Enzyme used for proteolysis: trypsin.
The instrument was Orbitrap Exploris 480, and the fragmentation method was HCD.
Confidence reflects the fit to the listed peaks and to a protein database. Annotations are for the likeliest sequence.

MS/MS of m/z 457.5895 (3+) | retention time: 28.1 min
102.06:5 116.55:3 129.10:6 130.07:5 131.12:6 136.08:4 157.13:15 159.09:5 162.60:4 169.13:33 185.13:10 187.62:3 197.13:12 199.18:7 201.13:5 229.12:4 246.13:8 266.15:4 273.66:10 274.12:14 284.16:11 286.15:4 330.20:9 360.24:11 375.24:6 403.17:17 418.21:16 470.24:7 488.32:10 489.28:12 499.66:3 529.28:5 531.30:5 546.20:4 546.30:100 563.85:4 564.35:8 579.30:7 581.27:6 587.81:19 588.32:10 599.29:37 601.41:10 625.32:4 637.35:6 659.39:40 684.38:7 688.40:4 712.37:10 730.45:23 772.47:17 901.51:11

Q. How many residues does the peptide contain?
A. It contains 12 residues.

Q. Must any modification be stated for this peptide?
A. Negative.

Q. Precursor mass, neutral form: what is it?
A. The m/z less the proton mass (1.00728), all multiplied by 3, is 1369.747 Da.

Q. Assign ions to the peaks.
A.
360.24: y3
489.28: y4
546.30: y5
273.66: y5++
659.39: y6
330.20: y6++
772.47: y7
901.51: y8
587.81: y10++
637.35: y11++
197.13: b2
284.16: b3
470.24: b4
599.29: b5
712.37: b6
129.10: y1-H2O
529.28: y5-NH3
579.30: y10-NH3++
266.15: b3-H2O
581.27: b5-H2O
169.13: a2
684.38: a6
246.13: int SW-CO
274.12: int SW
403.17: int SWE
102.06: Imm-E
159.09: Imm-W

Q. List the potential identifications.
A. PVSWELLGEGRK - very strong

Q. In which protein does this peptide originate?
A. Electron transfer flavoprotein subunit alpha (DEACI_2542, A0A8S0WGG4), residues 122 to 133.

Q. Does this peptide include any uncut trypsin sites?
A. 1 left uncut: after R11.

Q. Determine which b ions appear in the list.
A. b2, b3, b4, b5 and b6.

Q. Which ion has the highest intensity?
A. The peak at m/z 546.30 comes from y5, that is, the last 5 residues (GEGRK), charge 1+.